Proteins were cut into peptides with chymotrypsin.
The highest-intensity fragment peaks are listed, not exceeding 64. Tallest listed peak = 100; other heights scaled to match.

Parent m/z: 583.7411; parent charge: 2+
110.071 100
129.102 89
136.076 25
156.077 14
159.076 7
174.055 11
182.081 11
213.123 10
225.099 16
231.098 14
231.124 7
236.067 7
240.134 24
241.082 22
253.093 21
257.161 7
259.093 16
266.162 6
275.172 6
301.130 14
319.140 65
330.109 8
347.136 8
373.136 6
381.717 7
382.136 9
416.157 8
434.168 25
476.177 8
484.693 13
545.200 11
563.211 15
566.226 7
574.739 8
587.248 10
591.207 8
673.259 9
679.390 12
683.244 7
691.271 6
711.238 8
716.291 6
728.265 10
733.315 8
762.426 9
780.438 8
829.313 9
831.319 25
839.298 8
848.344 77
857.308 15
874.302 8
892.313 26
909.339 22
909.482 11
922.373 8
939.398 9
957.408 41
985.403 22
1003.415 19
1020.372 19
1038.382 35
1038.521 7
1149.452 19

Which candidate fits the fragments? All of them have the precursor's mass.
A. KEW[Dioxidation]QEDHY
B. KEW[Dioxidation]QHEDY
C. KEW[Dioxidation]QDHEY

(A)
b and y ions matched: 10 for A, 6 for B and 6 for C.

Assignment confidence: 90%
Explained peaks:
mz,ion
110.07,immonium H
136.08,immonium Y
182.08,y1
225.10,internal DH-CO
240.13,b2-H2O
253.09,internal DH
301.13,y2-H2O
319.14,y2
347.14,internal W[Dioxidation]Q
373.14,internal QED
382.14,internal EDH
416.16,y3-H2O
434.17,y3
476.18,internal EW[Dioxidation]Q
484.69,b7-NH3++
545.20,y4-H2O
563.21,y4
574.74,parent-H2O++
587.25,b4-NH3
591.21,internal W[Dioxidation]QED
673.26,y5-H2O
691.27,y5
716.29,b5-NH3
733.32,b5
831.32,b6-NH3
848.34,b6
892.31,y6-NH3
909.34,y6
957.41,a7
985.40,b7
1020.37,y7-H2O
1038.38,y7